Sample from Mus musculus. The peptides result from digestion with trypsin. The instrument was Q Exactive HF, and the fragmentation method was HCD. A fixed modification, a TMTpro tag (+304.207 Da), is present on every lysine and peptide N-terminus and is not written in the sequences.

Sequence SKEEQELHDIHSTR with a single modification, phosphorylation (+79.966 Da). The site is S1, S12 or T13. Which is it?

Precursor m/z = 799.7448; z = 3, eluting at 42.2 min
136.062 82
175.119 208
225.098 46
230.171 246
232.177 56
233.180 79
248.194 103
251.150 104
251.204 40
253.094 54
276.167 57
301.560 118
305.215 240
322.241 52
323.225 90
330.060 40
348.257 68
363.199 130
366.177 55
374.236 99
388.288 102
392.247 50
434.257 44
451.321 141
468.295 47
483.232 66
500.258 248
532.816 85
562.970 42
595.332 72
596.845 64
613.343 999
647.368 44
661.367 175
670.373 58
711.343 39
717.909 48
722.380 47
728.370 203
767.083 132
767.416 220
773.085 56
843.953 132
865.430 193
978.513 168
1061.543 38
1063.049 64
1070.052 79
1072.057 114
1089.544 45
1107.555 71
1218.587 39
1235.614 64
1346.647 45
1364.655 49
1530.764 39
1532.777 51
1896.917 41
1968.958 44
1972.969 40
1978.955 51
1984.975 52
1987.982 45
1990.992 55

The fragment evidence, y4 at 500.258, y5 at 613.343 and y6 at 728.370, agrees with S1 but not with S12. There is a fit between y4 at 500.258, y5 at 613.343 and y6 at 728.370 and S1, and none between y4 at 500.258, y5 at 613.343 and y6 at 728.370 and T13. Result: site S1, S(ph)KEEQELHDIHSTR.

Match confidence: confident
Peak labels: 175.12 = y1, 225.10 = internal HS, 251.15 = internal LH, 253.09 = internal HD, 276.17 = y2, 305.22 = tag ion, 363.20 = y3, 366.18 = internal LHD, 468.30 = b3-H3PO4++, 483.23 = y4-NH3, 500.26 = y4, 532.82 = b4-H3PO4++, 595.33 = y5-H2O, 596.85 = b5-H3PO4++, 613.34 = y5, 661.37 = b6-H3PO4++, 711.34 = y6-NH3, 717.91 = b7-H3PO4++, 728.37 = y6, 767.08 = p-H3PO4+++, 767.42 = p-H3PO4+++ isotope, 843.95 = b9-H3PO4++, 865.43 = y7, 978.51 = y8, 1089.54 = y9-H2O, 1107.56 = y9, 1218.59 = y10-NH3, 1235.61 = y10, 1346.65 = y11-H2O, 1364.66 = y11, 1532.78 = b7